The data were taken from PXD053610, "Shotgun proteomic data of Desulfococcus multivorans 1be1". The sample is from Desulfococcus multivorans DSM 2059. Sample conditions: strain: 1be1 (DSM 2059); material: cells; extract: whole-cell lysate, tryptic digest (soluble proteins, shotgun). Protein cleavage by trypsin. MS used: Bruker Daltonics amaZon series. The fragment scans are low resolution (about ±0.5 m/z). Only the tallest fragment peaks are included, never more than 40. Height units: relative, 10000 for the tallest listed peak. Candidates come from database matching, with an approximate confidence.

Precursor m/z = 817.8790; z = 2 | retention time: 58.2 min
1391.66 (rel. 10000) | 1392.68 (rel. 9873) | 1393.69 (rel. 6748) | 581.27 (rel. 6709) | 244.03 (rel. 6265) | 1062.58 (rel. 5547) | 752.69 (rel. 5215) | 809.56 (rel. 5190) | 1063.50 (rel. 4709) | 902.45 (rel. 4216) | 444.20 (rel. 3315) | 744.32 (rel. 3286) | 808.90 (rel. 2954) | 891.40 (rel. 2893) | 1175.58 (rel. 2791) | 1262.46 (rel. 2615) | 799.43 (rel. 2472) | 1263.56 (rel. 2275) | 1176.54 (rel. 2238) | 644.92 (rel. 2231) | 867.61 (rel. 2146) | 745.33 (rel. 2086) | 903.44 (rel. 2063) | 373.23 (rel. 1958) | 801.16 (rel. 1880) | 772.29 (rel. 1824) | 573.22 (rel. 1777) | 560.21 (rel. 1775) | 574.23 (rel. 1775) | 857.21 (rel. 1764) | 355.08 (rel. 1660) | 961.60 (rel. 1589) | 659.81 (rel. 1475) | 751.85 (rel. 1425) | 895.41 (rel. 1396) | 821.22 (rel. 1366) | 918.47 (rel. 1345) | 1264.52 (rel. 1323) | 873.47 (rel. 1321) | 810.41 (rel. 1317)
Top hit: GC[Carbamidomethyl]EIIC[Carbamidomethyl]SAYHAEPK
Confidence in the match: 0.99
Close rivals: none
Mods: carbamidomethylation on C2 and carbamidomethylation on C6
Formula: C69H107N19O23S2
Backbone bonds with an ion: 9 of 13
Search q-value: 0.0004
Protein match: 4Fe-4S ferredoxin, iron-sulfur binding protein (dsmv_2381, S7TUM7)
Protein's organism: Desulfococcus multivorans
Measured neutral mass: 1633.743 Da
Assigned peaks:
ion	m/z
y2	244.03
y3	373.23
y4	444.20
y5	581.27
y6	744.32
y8	902.45
y9	1062.58
y10	1175.58
y11^2+	644.92
b5	573.22
b8	891.40
b11	1262.46
b12	1391.66
y3-18	355.08
b8-18	873.47
precursor-18^2+	808.90
y8 iso1	903.44
y9 iso1	1063.50
y10 iso1	1176.54
b11 iso1	1263.56
b12 iso1	1392.68